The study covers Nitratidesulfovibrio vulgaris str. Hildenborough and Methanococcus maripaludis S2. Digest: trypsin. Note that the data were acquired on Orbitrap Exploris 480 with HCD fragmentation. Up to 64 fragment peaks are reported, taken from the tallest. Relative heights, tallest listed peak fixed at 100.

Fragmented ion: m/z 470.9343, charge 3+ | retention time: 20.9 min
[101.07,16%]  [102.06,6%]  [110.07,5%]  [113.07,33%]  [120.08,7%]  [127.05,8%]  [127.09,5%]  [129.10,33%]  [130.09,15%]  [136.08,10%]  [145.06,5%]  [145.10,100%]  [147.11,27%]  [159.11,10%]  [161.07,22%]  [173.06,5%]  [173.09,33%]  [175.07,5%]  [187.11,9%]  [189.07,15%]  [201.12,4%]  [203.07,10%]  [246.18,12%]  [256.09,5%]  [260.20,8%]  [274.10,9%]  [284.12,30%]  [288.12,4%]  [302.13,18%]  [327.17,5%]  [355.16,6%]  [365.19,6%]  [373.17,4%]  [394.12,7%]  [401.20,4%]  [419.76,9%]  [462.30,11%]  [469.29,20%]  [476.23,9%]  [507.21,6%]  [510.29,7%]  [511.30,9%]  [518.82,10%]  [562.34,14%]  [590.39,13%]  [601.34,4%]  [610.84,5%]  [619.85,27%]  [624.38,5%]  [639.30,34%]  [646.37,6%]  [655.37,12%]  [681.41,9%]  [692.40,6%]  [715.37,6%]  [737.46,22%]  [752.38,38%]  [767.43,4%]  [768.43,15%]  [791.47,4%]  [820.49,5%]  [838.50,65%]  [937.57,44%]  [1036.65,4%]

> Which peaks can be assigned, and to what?
imm(F) (120.08), y1-H2O (129.10), y1-NH3 (130.09), a2 (145.10), y1 (147.11), SV-CO internal (159.11), b2 (173.09), DS-CO internal (175.07), SV internal (187.11), VT internal (201.12), DS internal (203.07), ADS-H2O internal (256.09), y2 (260.20), ADS internal (274.10), DSV-H2O internal (284.12), b3 (288.12), DSV internal (302.13), ADSV internal (373.17), DSVV internal (401.20), y7^2+ (419.76), y4 (462.30), y8^2+ (469.29), y9^2+ (518.82), y10^2+ (562.34), y5 (590.39), y11-H2O^2+ (610.84), y11^2+ (619.85), y12-H2O^2+ (646.37), y12^2+ (655.37), y6 (737.46), y7-H2O (820.49), y7 (838.50), y8 (937.57), y9 (1036.65)

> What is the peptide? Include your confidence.
  TADSVVTFKTTIK	99%

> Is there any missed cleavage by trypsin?
The count is 1, after K9.

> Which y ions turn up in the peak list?
y1, y2, y4, y5, y6, y7, y8, y9, y10, y11 and y12.

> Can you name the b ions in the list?
b2 and b3.

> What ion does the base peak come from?
m/z 145.10, ion a2, the first 2 residues (TA), charge 1+, minus CO.